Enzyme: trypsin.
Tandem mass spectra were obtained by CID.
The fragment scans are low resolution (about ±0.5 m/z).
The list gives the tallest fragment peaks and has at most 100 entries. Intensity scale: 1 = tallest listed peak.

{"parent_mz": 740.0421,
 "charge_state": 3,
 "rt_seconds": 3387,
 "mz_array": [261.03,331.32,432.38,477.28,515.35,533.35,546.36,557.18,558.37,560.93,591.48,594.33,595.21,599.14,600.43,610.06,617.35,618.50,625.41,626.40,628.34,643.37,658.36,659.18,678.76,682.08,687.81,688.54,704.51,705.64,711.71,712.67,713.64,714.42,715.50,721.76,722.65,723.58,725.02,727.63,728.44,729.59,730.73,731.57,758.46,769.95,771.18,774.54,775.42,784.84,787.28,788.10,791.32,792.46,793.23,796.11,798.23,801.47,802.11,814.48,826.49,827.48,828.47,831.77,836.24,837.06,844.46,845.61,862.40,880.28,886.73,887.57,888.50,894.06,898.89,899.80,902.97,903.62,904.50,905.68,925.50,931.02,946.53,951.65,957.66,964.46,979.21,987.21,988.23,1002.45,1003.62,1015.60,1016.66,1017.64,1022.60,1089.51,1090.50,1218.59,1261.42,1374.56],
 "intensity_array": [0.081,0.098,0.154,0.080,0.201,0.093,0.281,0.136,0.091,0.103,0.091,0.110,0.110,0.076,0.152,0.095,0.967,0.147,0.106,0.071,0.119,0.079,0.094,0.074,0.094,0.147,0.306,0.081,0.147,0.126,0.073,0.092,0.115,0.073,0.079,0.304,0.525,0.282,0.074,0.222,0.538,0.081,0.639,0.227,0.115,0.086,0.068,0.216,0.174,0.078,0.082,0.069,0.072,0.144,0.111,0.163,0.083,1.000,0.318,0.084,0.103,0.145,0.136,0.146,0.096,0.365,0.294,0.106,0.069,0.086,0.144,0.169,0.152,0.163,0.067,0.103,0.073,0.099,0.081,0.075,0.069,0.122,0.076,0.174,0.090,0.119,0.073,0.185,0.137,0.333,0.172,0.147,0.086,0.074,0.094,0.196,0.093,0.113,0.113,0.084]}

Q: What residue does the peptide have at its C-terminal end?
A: R, that is, arginine.

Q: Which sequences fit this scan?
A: ILNSEAFQTEQINIANGEAR
Conf.: secure

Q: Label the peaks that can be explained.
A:
432.38,y4
546.36,y5
617.35,y6
844.46,y8
957.66,y9
658.36,y12++
722.65,y13++
796.11,y14++
831.77,y15++
628.34,b6
903.62,b8
687.81,b12++
801.47,b14++
837.06,b15++
894.06,b16++
987.21,b18++
1022.60,b19++
826.49,y8-H2O
827.48,y8-NH3
758.46,b7-NH3
792.46,b14-H2O++
618.50,y6 M+1
845.61,y8 M+1

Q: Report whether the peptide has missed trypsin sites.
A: Missed cleavages: none.